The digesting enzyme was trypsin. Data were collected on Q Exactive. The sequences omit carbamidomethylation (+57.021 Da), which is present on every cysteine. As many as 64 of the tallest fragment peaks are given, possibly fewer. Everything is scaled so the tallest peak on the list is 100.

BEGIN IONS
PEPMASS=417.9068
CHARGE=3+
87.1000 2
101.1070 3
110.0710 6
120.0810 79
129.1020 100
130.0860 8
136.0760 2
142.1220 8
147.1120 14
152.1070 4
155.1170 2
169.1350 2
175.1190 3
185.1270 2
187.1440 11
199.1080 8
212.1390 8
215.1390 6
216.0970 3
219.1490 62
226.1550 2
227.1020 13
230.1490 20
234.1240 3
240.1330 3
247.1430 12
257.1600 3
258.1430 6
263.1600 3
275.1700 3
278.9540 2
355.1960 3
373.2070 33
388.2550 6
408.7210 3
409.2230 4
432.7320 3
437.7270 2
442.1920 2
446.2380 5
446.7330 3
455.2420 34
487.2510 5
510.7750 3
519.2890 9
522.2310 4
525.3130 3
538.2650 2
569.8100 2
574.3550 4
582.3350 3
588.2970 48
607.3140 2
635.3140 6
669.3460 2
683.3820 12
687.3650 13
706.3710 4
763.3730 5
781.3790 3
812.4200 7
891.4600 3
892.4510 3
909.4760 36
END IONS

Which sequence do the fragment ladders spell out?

The precursor, m/z 417.9068 with charge state 3+, has neutral mass 1250.699 Da.

y ions read from the C-terminal end; the starting point is water plus a proton (19.018):
y1 147.1120: +128.0942 = K
y2 275.1700: +128.0580 = Q
y3 388.2550: +113.0850 = L/I
y4 525.3130: +137.0580 = H
y5 582.3350: +57.0220 = G
y6 683.3820: +101.0470 = T
y7 812.4200: +129.0380 = E
y8 909.4760: +97.0560 = P
Mass difference, last y ion to MH+: 342.23 = a stretch of undetermined residues

From these steps alone: <gap 342.23>PETGHLQK. Each L may be isoleucine.

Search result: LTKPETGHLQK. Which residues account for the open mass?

- LTK: calculated 342.227, observed 342.23
The peptide's calculated mass is 1250.698 Da.

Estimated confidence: confident
Assignments: 147.1120 -> y1 +K | 275.1700 -> y2 +Q | 388.2550 -> y3 +L | 525.3130 -> y4 +H | 263.1600 -> y4++ | 582.3350 -> y5 +G | 683.3820 -> y6 +T | 812.4200 -> y7 +E | 909.4760 -> y8 +P | 455.2420 -> y8++ | 519.2890 -> y9++ +K | 569.8100 -> y10++ +T | 215.1390 -> b2 +LT | 432.7320 -> b8++ | 129.1020 -> y1-H2O | 130.0860 -> y1-NH3 | 257.1600 -> y2-H2O | 258.1430 -> y2-NH3 | 891.4600 -> y8-H2O | 892.4510 -> y8-NH3 | 446.2380 -> y8-H2O++ | 446.7330 -> y8-NH3++ | 510.7750 -> y9-NH3++ | 355.1960 -> b7-H2O++ | 187.1440 -> a2 | 522.2310 -> int. PETGH | 635.3140 -> int. PETGHL | 101.1070 -> Imm-K | 110.0710 -> Imm-H